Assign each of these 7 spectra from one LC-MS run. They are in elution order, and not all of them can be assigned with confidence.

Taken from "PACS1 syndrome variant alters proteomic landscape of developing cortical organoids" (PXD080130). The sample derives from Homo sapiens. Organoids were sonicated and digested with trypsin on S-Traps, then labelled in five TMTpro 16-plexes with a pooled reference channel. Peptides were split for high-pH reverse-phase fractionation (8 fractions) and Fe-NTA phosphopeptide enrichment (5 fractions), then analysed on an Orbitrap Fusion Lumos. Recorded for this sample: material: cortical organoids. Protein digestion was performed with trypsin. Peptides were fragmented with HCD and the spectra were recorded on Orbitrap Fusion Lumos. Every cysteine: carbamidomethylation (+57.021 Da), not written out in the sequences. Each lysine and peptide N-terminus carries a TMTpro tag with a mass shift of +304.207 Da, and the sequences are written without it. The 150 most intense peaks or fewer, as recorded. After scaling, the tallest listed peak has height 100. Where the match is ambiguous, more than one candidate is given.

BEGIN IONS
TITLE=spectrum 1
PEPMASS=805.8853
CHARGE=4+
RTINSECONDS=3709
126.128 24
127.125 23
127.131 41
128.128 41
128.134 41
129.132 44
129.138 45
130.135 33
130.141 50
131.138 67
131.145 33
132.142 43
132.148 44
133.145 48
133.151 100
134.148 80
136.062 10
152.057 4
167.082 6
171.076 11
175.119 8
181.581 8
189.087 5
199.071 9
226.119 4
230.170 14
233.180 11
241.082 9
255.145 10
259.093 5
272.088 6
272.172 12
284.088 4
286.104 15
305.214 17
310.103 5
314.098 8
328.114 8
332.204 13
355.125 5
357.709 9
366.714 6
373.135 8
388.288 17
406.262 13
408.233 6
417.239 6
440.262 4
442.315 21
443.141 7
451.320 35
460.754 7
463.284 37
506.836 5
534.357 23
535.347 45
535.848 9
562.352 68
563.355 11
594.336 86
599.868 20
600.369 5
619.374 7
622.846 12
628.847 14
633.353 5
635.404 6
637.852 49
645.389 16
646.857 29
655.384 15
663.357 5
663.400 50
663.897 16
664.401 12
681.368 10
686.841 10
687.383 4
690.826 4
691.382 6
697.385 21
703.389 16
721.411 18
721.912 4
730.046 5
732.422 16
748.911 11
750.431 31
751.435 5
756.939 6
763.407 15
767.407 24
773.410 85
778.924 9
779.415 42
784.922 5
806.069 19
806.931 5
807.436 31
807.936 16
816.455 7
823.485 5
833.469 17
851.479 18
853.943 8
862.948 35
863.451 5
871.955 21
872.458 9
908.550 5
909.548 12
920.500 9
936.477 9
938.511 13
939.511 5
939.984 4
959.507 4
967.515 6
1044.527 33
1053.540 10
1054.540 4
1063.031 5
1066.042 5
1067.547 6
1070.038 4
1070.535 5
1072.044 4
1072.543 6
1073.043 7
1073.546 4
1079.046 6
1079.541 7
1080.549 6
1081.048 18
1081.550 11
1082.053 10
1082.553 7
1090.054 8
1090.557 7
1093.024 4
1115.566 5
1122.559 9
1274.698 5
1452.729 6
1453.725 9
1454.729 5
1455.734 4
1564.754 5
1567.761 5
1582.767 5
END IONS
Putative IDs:
#1 TGVTSTSDS(ph)EEEGDDQEGEKK, 0.98
Error: -0.1 ppm
Intensity explained: 58%
Neutral mass: 3219.512 Da
Residues whose order the peaks leave open: S9-E10, E12-G13, D15-Q16
Fragment matches: 126.128 reporter ion, 127.125 reporter ion, 127.131 reporter ion, 128.128 reporter ion, 128.134 reporter ion, 129.132 reporter ion, 129.138 reporter ion, 130.135 reporter ion, 130.141 reporter ion, 131.138 reporter ion, 131.145 reporter ion, 132.142 reporter ion, 132.148 reporter ion, 133.145 reporter ion, 133.151 reporter ion, 134.148 reporter ion, 305.214 cleaved tag, 355.125 internal DQE-H2O, 373.135 internal DQE, 406.262 b1+, 442.315 y2++, 451.320 y1+, 463.284 b2+, 506.836 y3++, 534.357 a3+, 535.347 y4++, 535.848 y4++ isotope, 562.352 b3+, 563.355 b3+ isotope, 599.868 y5++, 600.369 y5++ isotope, 619.374 internal GEK, 635.404 a4+, 645.389 b4-H2O+, 655.384 y6-NH3++, 663.400 b4+, 664.401 b4+ isotope, 721.411 y7++, 721.912 y7++ isotope, 732.422 b5-H2O+, 750.431 b5+, 751.435 b5+ isotope, 778.924 y8++, 823.485 a6+, 833.469 b6-H2O+, 851.479 b6+, 862.948 y10-H2O++, 863.451 y10-H2O++ isotope, 871.955 y10++, 872.458 y10++ isotope, 920.500 b7-H2O+, 936.477 y11++, 938.511 b7+, 939.511 b7+ isotope, 1053.540 b8+, 1054.540 b8+ isotope, 1093.024 y14-H3PO4++, 1122.559 b9-H3PO4+

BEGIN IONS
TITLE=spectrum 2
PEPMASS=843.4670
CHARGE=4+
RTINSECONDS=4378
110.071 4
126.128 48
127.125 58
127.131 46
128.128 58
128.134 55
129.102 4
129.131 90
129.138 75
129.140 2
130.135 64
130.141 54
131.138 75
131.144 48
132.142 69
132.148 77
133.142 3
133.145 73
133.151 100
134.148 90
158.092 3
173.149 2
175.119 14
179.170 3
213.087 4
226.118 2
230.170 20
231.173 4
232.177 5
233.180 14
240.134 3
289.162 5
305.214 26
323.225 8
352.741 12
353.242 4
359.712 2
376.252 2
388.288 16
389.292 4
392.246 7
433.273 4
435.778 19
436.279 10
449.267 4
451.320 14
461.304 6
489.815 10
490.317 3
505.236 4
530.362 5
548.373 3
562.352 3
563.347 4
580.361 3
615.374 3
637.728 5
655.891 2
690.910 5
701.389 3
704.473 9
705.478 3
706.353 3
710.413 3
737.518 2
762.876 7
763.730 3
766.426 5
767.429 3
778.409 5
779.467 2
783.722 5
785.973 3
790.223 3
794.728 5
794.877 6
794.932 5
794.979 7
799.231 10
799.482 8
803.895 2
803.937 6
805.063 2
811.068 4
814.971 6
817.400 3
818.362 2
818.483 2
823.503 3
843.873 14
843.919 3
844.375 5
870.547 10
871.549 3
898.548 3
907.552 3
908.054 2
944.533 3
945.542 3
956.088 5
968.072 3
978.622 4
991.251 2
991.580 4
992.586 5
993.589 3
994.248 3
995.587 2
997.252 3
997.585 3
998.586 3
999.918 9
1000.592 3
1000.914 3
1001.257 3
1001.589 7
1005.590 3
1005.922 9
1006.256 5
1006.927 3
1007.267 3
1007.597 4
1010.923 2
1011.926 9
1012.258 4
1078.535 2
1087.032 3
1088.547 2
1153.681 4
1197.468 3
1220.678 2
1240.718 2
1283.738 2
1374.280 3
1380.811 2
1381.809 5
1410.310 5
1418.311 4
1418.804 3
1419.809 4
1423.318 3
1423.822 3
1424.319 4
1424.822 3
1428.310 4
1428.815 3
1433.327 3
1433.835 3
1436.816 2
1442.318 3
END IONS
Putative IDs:
#1 SGPKPFSAPKPQTS(ph)PS(ph)PKR, 0.85
Error: +0.9 ppm
Intensity explained: 72%
Neutral mass: 3369.839 Da
Residues whose order the peaks leave open: P3-K4, P5-A8, P9-S16, P17-K18
Fragment matches: 126.128 reporter ion, 127.125 reporter ion, 127.131 reporter ion, 128.128 reporter ion, 128.134 reporter ion, 129.131 reporter ion, 129.138 reporter ion, 129.140 reporter ion, 130.135 reporter ion, 130.141 reporter ion, 131.138 reporter ion, 131.144 reporter ion, 132.142 reporter ion, 132.148 reporter ion, 133.142 reporter ion, 133.145 reporter ion, 133.151 reporter ion, 134.148 reporter ion, 158.092 y1-NH3+, 175.119 y1+, 305.214 cleaved tag, 352.741 y3++, 353.242 y3++ isotope, 392.246 b1+, 435.778 y5-H3PO4++, 436.279 y5-H3PO4++ isotope, 449.267 b2+, 489.815 b4++, 490.317 b4++ isotope, 690.910 b8++, 704.473 y3+, 705.478 y3+ isotope, 870.547 y5-H3PO4+, 871.549 y5-H3PO4+ isotope, 978.622 b4+, 1380.811 b8+

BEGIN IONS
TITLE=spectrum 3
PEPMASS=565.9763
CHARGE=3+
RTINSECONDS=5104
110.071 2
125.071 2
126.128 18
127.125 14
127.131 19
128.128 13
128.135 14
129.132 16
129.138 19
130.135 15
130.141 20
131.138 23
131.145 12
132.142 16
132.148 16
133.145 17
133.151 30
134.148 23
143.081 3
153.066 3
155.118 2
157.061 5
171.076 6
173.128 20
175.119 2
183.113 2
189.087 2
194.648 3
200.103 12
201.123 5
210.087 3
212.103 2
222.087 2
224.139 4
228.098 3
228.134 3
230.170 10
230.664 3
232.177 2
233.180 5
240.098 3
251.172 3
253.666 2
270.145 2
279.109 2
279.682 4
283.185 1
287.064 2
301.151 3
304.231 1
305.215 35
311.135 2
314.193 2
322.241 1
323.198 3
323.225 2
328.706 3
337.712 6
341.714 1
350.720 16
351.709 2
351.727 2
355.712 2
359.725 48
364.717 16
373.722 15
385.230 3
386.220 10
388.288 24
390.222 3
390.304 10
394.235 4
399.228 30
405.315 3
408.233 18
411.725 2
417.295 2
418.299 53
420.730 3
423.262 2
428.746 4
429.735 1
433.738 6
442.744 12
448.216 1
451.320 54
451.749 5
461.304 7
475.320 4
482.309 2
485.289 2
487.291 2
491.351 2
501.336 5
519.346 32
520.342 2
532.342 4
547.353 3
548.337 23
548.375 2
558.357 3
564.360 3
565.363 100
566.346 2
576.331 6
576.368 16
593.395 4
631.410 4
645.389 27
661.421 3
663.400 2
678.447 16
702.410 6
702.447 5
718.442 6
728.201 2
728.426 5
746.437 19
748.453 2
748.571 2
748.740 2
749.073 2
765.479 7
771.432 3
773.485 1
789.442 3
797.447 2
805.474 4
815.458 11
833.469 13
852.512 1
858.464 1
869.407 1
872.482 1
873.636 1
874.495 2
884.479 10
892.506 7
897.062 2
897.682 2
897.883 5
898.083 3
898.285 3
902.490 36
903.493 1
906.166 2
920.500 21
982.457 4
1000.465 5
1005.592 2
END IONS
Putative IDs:
#1 LTGS(ph)TSSLNK, 0.55
#2 LTGST(ph)SSLNK, 0.40
Neutral mass: 1694.907 Da
Fragment matches, taking the likeliest candidate: 126.128 reporter ion, 127.125 reporter ion, 127.131 reporter ion, 128.128 reporter ion, 128.135 reporter ion, 129.132 reporter ion, 129.138 reporter ion, 130.135 reporter ion, 130.141 reporter ion, 131.138 reporter ion, 131.145 reporter ion, 132.142 reporter ion, 132.148 reporter ion, 133.145 reporter ion, 133.151 reporter ion, 134.148 reporter ion, 283.185 y2++, 305.215 cleaved tag, 390.304 a1+, 418.299 b1+, 451.320 y1+, 491.351 a2+, 501.336 b2-H2O+, 519.346 b2+, 547.353 y2-H2O+, 548.337 y2-NH3+, 548.375 a3+, 558.357 b3-H2O+, 576.368 b3+, 645.389 b4-H3PO4+, 661.421 y3-NH3+, 678.447 y3+, 746.437 b5-H3PO4+, 748.453 y4-NH3+, 765.479 y4+, 833.469 b6-H3PO4+, 852.512 y5+, 920.500 b7-H3PO4+, 1000.465 b7-H2O+

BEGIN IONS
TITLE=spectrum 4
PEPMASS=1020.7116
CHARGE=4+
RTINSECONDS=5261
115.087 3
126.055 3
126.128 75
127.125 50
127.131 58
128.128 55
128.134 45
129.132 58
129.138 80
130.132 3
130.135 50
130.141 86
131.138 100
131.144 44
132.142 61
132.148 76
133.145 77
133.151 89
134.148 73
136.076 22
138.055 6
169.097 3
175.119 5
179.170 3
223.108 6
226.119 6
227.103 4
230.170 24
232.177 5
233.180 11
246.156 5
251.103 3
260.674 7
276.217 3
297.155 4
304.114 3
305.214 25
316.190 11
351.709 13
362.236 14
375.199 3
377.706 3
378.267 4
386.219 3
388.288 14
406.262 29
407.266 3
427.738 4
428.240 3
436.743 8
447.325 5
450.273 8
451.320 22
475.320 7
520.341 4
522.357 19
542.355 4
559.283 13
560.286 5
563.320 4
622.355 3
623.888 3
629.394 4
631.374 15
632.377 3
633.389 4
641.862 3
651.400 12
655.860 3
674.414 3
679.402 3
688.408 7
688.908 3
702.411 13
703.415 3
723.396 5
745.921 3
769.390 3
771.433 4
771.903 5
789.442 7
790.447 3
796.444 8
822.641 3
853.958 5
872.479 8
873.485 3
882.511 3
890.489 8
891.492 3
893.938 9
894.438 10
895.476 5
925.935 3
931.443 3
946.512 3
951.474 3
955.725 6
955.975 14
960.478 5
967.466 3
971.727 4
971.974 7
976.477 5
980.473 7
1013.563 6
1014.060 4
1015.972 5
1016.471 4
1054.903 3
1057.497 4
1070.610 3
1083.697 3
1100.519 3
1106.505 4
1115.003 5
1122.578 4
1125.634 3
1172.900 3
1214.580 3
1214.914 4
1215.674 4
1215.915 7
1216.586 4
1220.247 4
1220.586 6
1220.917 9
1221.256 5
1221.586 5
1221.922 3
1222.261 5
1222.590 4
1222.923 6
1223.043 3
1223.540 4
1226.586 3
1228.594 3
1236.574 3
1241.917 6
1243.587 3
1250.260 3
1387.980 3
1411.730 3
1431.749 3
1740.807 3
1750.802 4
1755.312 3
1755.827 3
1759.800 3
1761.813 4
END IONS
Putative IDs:
#1 GLM(ox)AGGRPEGQYS(ph)EDEDT(ph)DTDEYKEAK, 0.85
Error: -1.0 ppm
Intensity explained: 70%
Neutral mass: 4078.817 Da
Residues whose order the peaks leave open: A4-Y12, S13-T18
Fragment matches: 126.128 reporter ion, 127.125 reporter ion, 127.131 reporter ion, 128.128 reporter ion, 128.134 reporter ion, 129.132 reporter ion, 129.138 reporter ion, 130.132 reporter ion, 130.135 reporter ion, 130.141 reporter ion, 131.138 reporter ion, 131.144 reporter ion, 132.142 reporter ion, 132.148 reporter ion, 133.145 reporter ion, 133.151 reporter ion, 134.148 reporter ion, 136.076 imm(Y), 305.214 cleaved tag, 362.236 b1+, 447.325 a2+, 451.320 y1+, 475.320 b2+, 522.357 y2+, 542.355 y4++, 622.355 b3+, 623.888 y5++, 629.394 b4-CH4SO+, 633.389 y3-H2O+, 651.400 y3+, 679.402 y6-H2O++, 688.408 y6++, 688.908 y6++ isotope, 745.921 y7++, 769.390 b12++, 796.444 y8++, 853.958 y9++, 895.476 y10-H3PO4++, 925.935 b15-H3PO4++, 946.512 b7-NH3+, 1057.497 y12-H2O++, 1083.697 y4+, 1115.003 y13-H2O++, 1125.634 b9-CH4SO+, 1223.043 y15-H3PO4++, 1223.540 y15-H3PO4++ isotope

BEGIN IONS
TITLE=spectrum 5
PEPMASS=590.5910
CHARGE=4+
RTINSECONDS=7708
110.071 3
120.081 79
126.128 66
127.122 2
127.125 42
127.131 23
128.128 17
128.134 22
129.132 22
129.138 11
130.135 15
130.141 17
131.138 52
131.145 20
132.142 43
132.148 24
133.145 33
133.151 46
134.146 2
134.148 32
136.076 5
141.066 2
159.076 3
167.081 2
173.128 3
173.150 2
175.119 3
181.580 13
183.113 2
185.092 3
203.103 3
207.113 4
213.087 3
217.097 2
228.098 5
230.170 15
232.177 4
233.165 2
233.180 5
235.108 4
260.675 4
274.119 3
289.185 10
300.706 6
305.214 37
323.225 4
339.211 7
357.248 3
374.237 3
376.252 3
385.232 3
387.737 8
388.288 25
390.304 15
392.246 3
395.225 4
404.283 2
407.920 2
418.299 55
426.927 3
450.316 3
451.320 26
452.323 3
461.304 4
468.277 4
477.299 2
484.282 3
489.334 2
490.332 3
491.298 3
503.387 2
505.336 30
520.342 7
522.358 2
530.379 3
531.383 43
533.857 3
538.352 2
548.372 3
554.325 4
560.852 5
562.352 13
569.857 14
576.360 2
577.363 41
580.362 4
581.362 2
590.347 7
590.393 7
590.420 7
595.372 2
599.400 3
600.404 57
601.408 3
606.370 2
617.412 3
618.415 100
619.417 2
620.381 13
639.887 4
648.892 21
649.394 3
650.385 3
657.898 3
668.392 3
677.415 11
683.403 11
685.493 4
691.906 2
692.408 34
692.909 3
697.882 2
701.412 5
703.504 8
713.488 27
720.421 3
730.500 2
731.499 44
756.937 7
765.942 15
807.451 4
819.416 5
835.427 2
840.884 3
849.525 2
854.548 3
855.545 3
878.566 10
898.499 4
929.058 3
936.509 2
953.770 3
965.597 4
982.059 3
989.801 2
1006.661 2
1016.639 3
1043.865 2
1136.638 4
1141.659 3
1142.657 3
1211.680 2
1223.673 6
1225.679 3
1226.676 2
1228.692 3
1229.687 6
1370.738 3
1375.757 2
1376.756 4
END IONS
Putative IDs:
#1 IISIFSGTEKGS(ph)K, 0.99
Error: -1.4 ppm
Intensity explained: 77%
Neutral mass: 2358.335 Da
Residues whose order the peaks leave open: G7-E9, K10-S12
Fragment matches: 120.081 imm(F), 126.128 reporter ion, 127.122 reporter ion, 127.125 reporter ion, 127.131 reporter ion, 128.128 reporter ion, 128.134 reporter ion, 129.132 reporter ion, 129.138 reporter ion, 130.135 reporter ion, 130.141 reporter ion, 131.138 reporter ion, 131.145 reporter ion, 132.142 reporter ion, 132.148 reporter ion, 133.145 reporter ion, 133.151 reporter ion, 134.146 reporter ion, 134.148 reporter ion, 141.066 internal GT-H2O, 159.076 internal GT, 207.113 internal FS-CO, 217.097 internal FS-H2O, 235.108 internal FS, 260.675 y2-H3PO4++, 289.185 y3-H3PO4++, 305.214 cleaved tag, 390.304 a1+, 418.299 b1+, 451.320 y1+, 452.323 y1+ isotope, 490.332 internal KG, 503.387 a2+, 505.336 y4-H3PO4++, 520.342 y2-H3PO4+, 531.383 b2+, 554.325 y4++, 562.352 internal EK, 569.857 y5-H3PO4++, 577.363 y3-H3PO4+, 600.404 b3-H2O+, 601.408 b3-H2O+ isotope, 618.415 b3+, 619.417 b3+ isotope, 620.381 y6-H3PO4++, 648.892 y7-H3PO4++, 649.394 y7-H3PO4++ isotope, 692.408 y8-H3PO4++, 692.909 y8-H3PO4++ isotope, 697.882 y7++, 703.504 a4+, 713.488 b4-H2O+, 720.421 internal GTEK, 731.499 b4+, 765.942 y9-H3PO4++, 878.566 b5+, 965.597 b6+, 1376.756 y7-H2O+

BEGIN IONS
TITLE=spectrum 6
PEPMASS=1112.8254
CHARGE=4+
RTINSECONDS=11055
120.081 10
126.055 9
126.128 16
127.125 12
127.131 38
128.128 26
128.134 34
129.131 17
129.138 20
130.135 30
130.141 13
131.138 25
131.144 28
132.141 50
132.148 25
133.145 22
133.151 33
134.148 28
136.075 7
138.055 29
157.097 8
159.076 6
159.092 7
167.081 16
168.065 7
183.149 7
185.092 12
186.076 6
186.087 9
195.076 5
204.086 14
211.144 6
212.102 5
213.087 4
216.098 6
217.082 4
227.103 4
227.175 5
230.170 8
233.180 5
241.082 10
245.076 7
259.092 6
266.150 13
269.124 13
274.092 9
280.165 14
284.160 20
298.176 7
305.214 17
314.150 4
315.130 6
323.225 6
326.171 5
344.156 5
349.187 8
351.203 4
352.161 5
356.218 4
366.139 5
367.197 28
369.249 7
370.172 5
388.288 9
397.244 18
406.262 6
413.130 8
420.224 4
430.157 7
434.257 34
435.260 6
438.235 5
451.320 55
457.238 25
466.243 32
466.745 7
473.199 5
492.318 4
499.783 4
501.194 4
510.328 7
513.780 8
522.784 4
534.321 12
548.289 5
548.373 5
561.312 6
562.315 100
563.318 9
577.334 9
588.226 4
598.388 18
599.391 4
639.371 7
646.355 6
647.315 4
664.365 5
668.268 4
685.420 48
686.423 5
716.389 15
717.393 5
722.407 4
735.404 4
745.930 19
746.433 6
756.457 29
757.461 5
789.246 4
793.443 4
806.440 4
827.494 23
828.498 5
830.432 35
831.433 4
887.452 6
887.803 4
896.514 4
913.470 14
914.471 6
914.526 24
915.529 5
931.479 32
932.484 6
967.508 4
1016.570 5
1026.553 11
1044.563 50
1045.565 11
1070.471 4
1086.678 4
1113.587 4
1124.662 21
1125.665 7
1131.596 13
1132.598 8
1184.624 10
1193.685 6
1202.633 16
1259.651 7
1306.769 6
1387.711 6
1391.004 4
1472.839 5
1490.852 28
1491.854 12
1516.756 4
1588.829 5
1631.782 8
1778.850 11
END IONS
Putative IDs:
#1 EQPGNTISAGQEDFPSVLLETAASLPSLS(ph)PLSAASFK, 0.98
Error: +0.6 ppm
Intensity explained: 77%
Neutral mass: 4447.272 Da
Residues whose order the peaks leave open: P3-G4, P15-L25, P26-S29, P30-L31
Fragment matches: 120.081 imm(F), 126.128 reporter ion, 127.125 reporter ion, 127.131 reporter ion, 128.128 reporter ion, 128.134 reporter ion, 129.131 reporter ion, 129.138 reporter ion, 130.135 reporter ion, 130.141 reporter ion, 131.138 reporter ion, 131.144 reporter ion, 132.141 reporter ion, 132.148 reporter ion, 133.145 reporter ion, 133.151 reporter ion, 134.148 reporter ion, 157.097 internal PS-CO, 159.076 internal SA, 167.081 internal PS-H2O, 183.149 internal LP-CO, 185.092 internal PS, 186.087 internal GQ, 211.144 internal LP, 216.098 internal NT, 217.082 internal ED-CO, 227.175 internal LL, 245.076 internal ED, 266.150 internal PSV-H2O, 269.124 internal PGN, 280.165 internal SLP-H2O, 284.160 internal PSV, 298.176 internal SLP, 305.214 cleaved tag, 315.130 internal GQE, 344.156 internal SAGQ, 356.218 internal LLE, 370.172 internal PGNT, 397.244 internal PSVL, 406.262 a1+, 430.157 internal GQED, 434.257 b1+, 435.260 b1+ isotope, 451.320 y1+, 510.328 internal PSVLL, 534.321 a2+, 562.315 b2+, 563.318 b2+ isotope, 598.388 y2+, 599.391 y2+ isotope, 639.371 internal PSVLLE, 685.420 y3+, 686.423 y3+ isotope, 716.389 b4+, 717.393 b4+ isotope, 745.930 y12-H3PO4++, 746.433 y12-H3PO4++ isotope, 756.457 y4+, 757.461 y4+ isotope, 827.494 y5+, 828.498 y5+ isotope, 830.432 b5+, 831.433 b5+ isotope, 896.514 y6-H2O+, 913.470 b6-H2O+, 914.471 b6-H2O+ isotope, 914.526 y6+, 915.529 y6+ isotope, 931.479 b6+, 932.484 b6+ isotope, 1016.570 a7+, 1026.553 b7-H2O+, 1044.563 b7+, 1045.565 b7+ isotope, 1124.662 y8+, 1125.665 y8+ isotope, 1131.596 b8+, 1132.598 b8+ isotope, 1184.624 b9-H2O+, 1193.685 y9-H3PO4+, 1202.633 b9+, 1259.651 b10+, 1306.769 y10-H3PO4+, 1387.711 b11+, 1490.852 y12-H3PO4+, 1491.854 y12-H3PO4+ isotope, 1516.756 b12+, 1588.829 y12+, 1631.782 b13+, 1778.850 b14+

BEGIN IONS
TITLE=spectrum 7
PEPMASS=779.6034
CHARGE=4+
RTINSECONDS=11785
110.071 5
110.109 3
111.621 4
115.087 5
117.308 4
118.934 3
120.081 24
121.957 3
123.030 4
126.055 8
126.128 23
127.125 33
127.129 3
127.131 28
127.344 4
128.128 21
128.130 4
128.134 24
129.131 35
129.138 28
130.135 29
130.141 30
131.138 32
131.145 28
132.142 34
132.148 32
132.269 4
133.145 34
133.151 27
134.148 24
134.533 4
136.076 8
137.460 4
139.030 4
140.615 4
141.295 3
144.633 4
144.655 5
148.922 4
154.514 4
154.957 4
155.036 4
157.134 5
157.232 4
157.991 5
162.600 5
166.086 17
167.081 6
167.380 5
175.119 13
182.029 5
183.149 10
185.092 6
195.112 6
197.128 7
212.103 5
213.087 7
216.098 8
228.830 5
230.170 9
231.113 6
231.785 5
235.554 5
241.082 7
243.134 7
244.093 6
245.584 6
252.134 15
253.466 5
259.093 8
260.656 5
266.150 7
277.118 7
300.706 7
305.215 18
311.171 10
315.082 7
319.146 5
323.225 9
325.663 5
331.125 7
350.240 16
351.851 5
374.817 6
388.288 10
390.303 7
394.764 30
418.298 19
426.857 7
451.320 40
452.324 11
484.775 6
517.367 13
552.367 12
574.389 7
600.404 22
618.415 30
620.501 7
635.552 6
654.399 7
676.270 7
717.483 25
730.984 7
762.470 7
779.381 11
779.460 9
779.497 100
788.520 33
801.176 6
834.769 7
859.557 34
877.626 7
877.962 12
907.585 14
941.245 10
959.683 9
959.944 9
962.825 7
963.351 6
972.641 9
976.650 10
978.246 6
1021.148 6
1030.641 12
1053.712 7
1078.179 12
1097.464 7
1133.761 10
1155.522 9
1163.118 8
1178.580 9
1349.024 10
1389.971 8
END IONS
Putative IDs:
#1 IVTVAAIS(ph)QDSNPAT(ph)PNVSTNM(ox)EEF, 0.25
#2 IVTVAAIS(ph)QDS(ph)NPATPNVSTNM(ox)EEF, 0.10
#3 IVTVAAIS(ph)QDSNPATPNVS(ph)TNM(ox)EEF, 0.10
#4 IVTVAAISQDSNPAT(ph)PNVS(ph)TNM(ox)EEF, 0.10
Neutral mass: 3114.384 Da
Fragment matches, taking the likeliest candidate: 120.081 imm(F), 126.128 reporter ion, 127.125 reporter ion, 127.129 reporter ion, 127.131 reporter ion, 128.128 reporter ion, 128.130 reporter ion, 128.134 reporter ion, 129.131 reporter ion, 129.138 reporter ion, 130.135 reporter ion, 130.141 reporter ion, 131.138 reporter ion, 131.145 reporter ion, 132.142 reporter ion, 132.148 reporter ion, 133.145 reporter ion, 133.151 reporter ion, 134.148 reporter ion, 166.086 y1+, 277.118 y2-H2O+, 305.215 cleaved tag, 311.171 internal PNV, 331.125 internal QDS, 390.303 a1+, 418.298 b1+, 517.367 b2+, 600.404 b3-H2O+, 618.415 b3+, 717.483 b4+, 788.520 b5+, 859.557 b6+, 972.641 b7+